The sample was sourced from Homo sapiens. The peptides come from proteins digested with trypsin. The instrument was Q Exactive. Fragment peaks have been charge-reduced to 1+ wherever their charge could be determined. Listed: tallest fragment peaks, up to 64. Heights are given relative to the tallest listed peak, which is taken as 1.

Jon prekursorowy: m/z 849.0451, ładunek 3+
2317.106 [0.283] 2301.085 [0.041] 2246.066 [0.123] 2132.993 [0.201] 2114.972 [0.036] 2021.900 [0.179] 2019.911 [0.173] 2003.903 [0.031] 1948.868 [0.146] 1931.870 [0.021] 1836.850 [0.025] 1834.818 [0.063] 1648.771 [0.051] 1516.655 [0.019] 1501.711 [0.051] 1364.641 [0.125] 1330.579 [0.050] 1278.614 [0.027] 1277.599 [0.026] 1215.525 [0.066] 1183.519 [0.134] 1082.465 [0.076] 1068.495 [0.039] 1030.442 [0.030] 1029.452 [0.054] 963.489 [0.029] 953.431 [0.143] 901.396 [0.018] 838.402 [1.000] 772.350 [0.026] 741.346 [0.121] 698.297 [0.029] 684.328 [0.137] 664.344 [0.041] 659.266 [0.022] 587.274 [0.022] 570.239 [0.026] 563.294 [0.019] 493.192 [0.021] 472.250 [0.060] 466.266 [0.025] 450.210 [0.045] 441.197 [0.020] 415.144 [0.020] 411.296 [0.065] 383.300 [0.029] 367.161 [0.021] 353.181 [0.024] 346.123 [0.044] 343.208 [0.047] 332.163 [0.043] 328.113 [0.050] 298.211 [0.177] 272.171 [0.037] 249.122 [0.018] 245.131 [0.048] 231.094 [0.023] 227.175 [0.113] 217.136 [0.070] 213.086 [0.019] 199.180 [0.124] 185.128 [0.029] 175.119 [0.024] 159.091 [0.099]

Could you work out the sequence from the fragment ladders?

The precursor sits at m/z 849.0451 with charge 3+, so the neutral mass is 2544.113 Da.

y ions in order from the C-terminus, measured from water plus a proton (19.018):
y1 175.119: +156.101 = R
y2 272.171: +97.052 = P
y3 343.208: +71.037 = A
y4 472.250: +129.042 = E
y5 587.274: +115.024 = D
y6 684.328: +97.054 = P
y7 741.346: +57.018 = G
y8 838.402: +97.056 = P
y9 953.431: +115.029 = D
y10 1082.465: +129.034 = E
y11 1183.519: +101.054 = T
y12 1330.579: +147.060 = F
y13 1516.655: +186.076 = W
Difference between MH+ and the last y ion: 1028.47 = an open gap

Beginning at a proton (1.007), read the b ions from the N-terminus:
b2 245.131: +244.124 = a gap that may be F + P, or L/I + M (this step gives no order)
b3 332.163: +87.032 = S
b? 659.266: +327.103 = an open gap
b? 772.350: +113.084 = L/I
b? 901.396: +129.046 = E
b? 1029.452: +128.056 = Q
b? 1215.525: +186.073 = W

Result: <gap 244.124>S<gap 327.103>LEQWFTEDPGPDEAPR, incomplete where a mass is shown. Each L may be isoleucine.

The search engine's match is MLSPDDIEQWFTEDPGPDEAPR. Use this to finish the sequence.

Gap 244.124 -> ML (244.125)
Gap 327.103 -> PDD (327.107)
The peptide's calculated mass is 2544.111 Da.

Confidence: 99%
Assignments: 838.402 = y8; 953.431 = y9; 684.328 = y6; 1183.519 = y11; 741.346 = y7; 159.091 = imm. W; 1082.465 = y10; 217.136 = a2; 1215.525 = b10; 472.250 = y4; 1029.452 = b9; 328.113 = PDD internal; 1330.579 = y12; 245.131 = b2; 343.208 = y3; 346.123 = TED internal; 332.163 = b3; 272.171 = y2; 698.297 = PDDIEQ internal; 570.239 = PDDIE internal; 772.350 = b7; 175.119 = y1; 659.266 = b6; 587.274 = y5; 493.192 = FTED internal; 367.161 = DPGP internal; 415.144 = SPDD internal; 441.197 = PDDI internal; 213.086 = PD internal; 1516.655 = y13; 901.396 = b8; 249.122 = FT internal